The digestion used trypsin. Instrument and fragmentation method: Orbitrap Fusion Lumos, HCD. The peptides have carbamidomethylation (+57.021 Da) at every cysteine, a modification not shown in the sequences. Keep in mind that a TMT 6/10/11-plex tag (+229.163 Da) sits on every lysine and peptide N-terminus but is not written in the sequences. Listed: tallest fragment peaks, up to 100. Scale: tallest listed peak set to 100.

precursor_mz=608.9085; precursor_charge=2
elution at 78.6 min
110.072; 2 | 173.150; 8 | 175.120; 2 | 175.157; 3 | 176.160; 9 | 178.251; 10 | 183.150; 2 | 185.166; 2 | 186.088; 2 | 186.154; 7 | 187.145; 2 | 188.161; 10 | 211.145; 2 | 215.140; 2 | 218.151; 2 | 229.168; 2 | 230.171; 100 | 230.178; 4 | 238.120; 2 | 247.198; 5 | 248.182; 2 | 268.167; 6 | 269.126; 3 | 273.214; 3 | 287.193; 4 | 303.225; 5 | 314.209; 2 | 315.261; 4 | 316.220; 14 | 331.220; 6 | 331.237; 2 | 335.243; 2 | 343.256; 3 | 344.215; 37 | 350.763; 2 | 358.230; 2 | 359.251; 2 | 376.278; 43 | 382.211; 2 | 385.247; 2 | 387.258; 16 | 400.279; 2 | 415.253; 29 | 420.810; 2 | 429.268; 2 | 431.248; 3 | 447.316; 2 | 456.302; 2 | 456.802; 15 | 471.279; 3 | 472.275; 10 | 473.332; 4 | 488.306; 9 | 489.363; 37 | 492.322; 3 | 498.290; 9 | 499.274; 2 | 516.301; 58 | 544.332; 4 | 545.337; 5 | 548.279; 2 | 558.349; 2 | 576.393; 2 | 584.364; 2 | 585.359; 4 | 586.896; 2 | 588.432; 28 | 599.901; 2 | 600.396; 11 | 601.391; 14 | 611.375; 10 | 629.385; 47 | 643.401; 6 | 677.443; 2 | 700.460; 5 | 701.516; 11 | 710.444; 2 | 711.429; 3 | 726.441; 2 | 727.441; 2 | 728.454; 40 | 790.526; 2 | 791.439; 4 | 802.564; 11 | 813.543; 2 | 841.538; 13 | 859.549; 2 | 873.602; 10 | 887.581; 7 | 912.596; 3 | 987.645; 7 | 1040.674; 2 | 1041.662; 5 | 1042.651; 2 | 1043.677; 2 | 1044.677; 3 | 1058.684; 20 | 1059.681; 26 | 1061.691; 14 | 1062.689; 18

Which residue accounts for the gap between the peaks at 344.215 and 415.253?
The spacing comes out at 71.038. That corresponds to alanine (A), residue mass 71.037.

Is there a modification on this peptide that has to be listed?
No, there is none to report.

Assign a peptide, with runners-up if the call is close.
NATIVLK
Confidence in the match: very strong, 99%
Lower-ranked matches: none close

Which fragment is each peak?
187.145 is internal TI-CO, 215.140 is internal TI, 230.171 is tag ion, 314.209 is internal TIV, 316.220 is a1+, 344.215 is b1+, 359.251 is y1-NH3+, 376.278 is y1+, 385.247 is internal ATIV, 387.258 is a2+, 415.253 is b2+, 488.306 is a3+, 489.363 is y2+, 498.290 is b3-H2O+, 499.274 is b3-NH3+, 516.301 is b3+, 588.432 is y3+, 599.901 is precursor-H2O++, 600.396 is precursor-NH3++, 601.391 is a4+, 611.375 is b4-H2O+, 629.385 is b4+, 700.460 is a5+, 701.516 is y4+, 710.444 is b5-H2O+, 711.429 is b5-NH3+, 728.454 is b5+, 802.564 is y5+, 813.543 is a6+, 841.538 is b6+, 873.602 is y6+

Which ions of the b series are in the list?
b1, b2, b3, b4, b5 and b6.